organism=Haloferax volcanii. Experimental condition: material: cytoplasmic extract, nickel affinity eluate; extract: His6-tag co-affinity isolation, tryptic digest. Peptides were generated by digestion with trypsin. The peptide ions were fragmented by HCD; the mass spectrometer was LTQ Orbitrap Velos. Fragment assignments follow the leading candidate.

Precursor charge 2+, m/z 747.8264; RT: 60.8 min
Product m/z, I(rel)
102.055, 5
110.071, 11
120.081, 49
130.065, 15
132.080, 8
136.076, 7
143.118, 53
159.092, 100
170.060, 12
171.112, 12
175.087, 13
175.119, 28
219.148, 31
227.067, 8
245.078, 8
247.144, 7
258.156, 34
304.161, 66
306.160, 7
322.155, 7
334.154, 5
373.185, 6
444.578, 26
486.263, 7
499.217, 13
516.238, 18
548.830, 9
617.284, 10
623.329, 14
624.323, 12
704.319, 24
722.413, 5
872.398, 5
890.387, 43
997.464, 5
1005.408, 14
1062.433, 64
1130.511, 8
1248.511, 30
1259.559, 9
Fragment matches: y1 +R 175.12; y2 +E 304.16; y4 +PD 516.24; y5 +T 617.28; y6 +S 704.32; y8 +GE 890.39; y9 +D 1005.41; y10 +G 1062.43; y11 +W 1248.51; b2 +VF 247.14; y4-NH3 499.22; a2 219.15; int(DE-H2O) 227.07; int(DE) 245.08; int(FW-CO) 306.16; int(FW) 334.15; immonium E 102.06; immonium F 120.08; immonium W 159.09
Interpretation: VFWGDGESTPDER 99%
Modified residues: none; Error: -2.7 ppm; Matched intensity: 66%; Backbone bonds with an ion: 9 of 12